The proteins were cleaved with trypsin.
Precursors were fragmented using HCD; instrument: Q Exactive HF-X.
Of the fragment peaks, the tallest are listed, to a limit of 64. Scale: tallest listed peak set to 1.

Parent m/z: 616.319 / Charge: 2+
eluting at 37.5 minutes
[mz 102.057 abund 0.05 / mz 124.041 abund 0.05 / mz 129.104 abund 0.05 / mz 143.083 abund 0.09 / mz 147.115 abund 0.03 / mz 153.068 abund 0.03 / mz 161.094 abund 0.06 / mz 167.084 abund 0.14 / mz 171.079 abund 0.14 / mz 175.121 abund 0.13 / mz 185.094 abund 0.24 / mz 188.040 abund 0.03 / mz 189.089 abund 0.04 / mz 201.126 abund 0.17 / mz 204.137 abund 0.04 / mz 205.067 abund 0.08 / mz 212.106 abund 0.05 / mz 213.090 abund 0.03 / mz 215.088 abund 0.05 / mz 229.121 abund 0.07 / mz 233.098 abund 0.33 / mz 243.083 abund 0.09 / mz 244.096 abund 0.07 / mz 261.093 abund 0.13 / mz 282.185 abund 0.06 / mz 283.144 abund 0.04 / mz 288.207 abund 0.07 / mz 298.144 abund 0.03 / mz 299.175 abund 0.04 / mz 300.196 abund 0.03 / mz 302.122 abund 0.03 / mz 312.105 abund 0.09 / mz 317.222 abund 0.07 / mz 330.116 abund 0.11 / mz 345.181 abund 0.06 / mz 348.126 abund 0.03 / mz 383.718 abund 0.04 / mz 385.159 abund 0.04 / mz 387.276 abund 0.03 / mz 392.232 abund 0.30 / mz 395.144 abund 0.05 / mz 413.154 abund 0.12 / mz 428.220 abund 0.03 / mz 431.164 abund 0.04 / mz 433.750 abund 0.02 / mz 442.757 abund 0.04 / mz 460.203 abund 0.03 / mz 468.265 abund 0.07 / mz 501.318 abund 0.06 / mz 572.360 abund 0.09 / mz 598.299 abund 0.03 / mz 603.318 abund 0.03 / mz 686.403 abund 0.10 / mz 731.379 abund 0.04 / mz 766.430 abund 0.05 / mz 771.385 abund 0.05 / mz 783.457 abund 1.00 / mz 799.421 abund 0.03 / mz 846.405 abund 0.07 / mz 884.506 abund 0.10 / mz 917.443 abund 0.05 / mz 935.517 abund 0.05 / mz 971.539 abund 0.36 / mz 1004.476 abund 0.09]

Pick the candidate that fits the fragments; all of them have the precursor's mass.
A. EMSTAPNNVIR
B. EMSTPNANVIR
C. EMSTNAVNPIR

B fits best.

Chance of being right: 99%
Peak labels: 102.057 [a1], 161.094 [int. ST-28], 171.079 [int. ST-18], 175.121 [y1], 189.089 [int. ST], 212.106 [int. PN], 233.098 [a2], 243.083 [b2-18], 261.093 [b2], 283.144 [int. PNA], 288.207 [y2], 330.116 [b3-18], 348.126 [b3], 383.718 [y7-17^2], 387.276 [y3], 392.232 [y7^2], 431.164 [b4-18], 433.750 [y8-18^2], 442.757 [y8^2], 501.318 [y4], 572.360 [y5], 686.403 [y6], 766.430 [y7-17], 783.457 [y7], 884.506 [y8], 971.539 [y9]
Likely interfering peptide: DLSADQEDAIR, charge 2, m/z 616.80; its peaks: 229.121 [b2], 603.318 [y5], 731.379 [y6], 846.405 [y7], 917.443 [y8], 1004.476 [y9]